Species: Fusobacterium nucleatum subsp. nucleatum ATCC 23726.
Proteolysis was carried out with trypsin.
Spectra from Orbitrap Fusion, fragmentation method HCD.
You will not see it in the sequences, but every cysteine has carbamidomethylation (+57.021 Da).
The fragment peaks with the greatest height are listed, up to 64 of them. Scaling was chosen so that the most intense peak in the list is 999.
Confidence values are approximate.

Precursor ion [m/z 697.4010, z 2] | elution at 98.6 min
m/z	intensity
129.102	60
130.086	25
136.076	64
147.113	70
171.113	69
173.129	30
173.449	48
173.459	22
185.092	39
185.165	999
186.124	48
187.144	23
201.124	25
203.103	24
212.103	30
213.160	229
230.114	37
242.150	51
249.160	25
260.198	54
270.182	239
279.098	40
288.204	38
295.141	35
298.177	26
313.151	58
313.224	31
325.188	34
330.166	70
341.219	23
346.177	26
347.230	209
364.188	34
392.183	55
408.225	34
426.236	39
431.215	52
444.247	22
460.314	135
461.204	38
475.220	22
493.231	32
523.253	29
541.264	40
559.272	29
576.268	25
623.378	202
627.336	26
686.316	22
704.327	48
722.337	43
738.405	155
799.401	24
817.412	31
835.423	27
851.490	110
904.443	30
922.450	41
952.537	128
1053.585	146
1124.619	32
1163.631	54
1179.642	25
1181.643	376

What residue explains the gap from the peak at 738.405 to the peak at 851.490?
That is a gap of 113.085, so it matches leucine or isoleucine (L/I) (residue mass 113.084).

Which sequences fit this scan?
VIGATTLDYLSLK [0.99]

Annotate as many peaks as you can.
147.11 y1 | 260.20 y2 | 347.23 y3 | 460.31 y4 | 623.38 y5 | 738.41 y6 | 851.49 y7 | 952.54 y8 | 1053.59 y9 | 1124.62 y10 | 1181.64 y11 | 213.16 b2 | 270.18 b3 | 341.22 b4 | 129.10 y1-H2O | 130.09 y1-NH3 | 1163.63 y11-H2O | 185.17 a2 | 313.22 a4 | 171.11 internal IG | 173.13 internal LS-CO | 185.09 internal TT-H2O | 201.12 internal LS | 203.10 internal TT | 212.10 internal GAT-H2O | 230.11 internal GAT | 242.15 internal IGA | 279.10 internal DY | 330.17 internal TLD | 346.18 internal YLS-H2O | 364.19 internal YLS | 392.18 internal LDY | 431.22 internal TTLD | 493.23 internal TLDY | 136.08 immonium Y

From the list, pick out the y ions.
y1, y2, y3, y4, y5, y6, y7, y8, y9, y10 and y11.

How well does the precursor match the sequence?
The mass error is +0.7 ppm, as the calculated m/z is 697.4005.

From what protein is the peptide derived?
Amidophosphoribosyltransferase (purF, D5RA29), residues 415 to 427.